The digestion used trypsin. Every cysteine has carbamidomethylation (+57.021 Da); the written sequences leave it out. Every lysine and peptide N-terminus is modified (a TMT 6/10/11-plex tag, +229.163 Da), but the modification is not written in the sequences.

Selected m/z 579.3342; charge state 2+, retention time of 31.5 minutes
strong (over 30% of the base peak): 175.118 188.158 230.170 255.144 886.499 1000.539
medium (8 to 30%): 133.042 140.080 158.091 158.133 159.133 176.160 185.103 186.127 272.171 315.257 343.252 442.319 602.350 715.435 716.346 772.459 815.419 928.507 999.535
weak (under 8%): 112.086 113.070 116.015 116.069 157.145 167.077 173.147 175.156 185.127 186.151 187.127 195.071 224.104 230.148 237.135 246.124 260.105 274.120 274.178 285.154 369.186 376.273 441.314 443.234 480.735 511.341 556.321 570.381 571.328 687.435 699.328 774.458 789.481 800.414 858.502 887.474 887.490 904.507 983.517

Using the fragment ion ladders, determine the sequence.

Charge 2+ and m/z 579.3342 put the neutral mass of the precursor at 1156.654 Da.

In the y series, reading runs from the C-terminus and begins at water plus a proton (19.018):
y1 175.118: +156.100 = R
y2 272.171: +97.053 = P
y4 443.234: +171.063 = a gap (could be G + N, in either order)
y5 556.321: +113.087 = L/I
y6 716.346: +160.025 = C(+57.02)
y7 815.419: +99.073 = V
MH+ minus the last y ion: 342.24 = L/I with the terminal +229.16

b-ion series, N-terminus onward, starting at 1.007 (a proton):
b1 343.252: +342.245 = L/I with the terminal +229.16
b2 442.319: +99.067 = V
b3 602.350: +160.031 = C(+57.02)
b4 715.435: +113.085 = L/I
b5 772.459: +57.024 = G
b6 886.499: +114.040 = N
Remaining mass between the last b ion and MH+ - H2O: 253.15 = a gap (could be P + R, in either order)

Matched peptide: LVCIGNPR. Calculated mass: 1156.659 Da. Caveat: nothing in these steps tells L from I.

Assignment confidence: 99%
Interpreted peaks:
230.170	whole tag
255.144	y2-17
175.118	y1
886.499	b6
772.459	b5
158.091	y1-17
602.350	b3
716.346	y6
815.419	y7
442.319	b2
715.435	b4
272.171	y2
133.042	Imm-C(cam)
343.252	b1
315.257	a1
858.502	a6
687.435	a4
260.105	VC internal
443.234	y4
369.186	y3-17
112.086	Imm-R-17
274.120	CI internal
246.124	CI-28 internal
556.321	y5
285.154	IGN internal
699.328	y6-17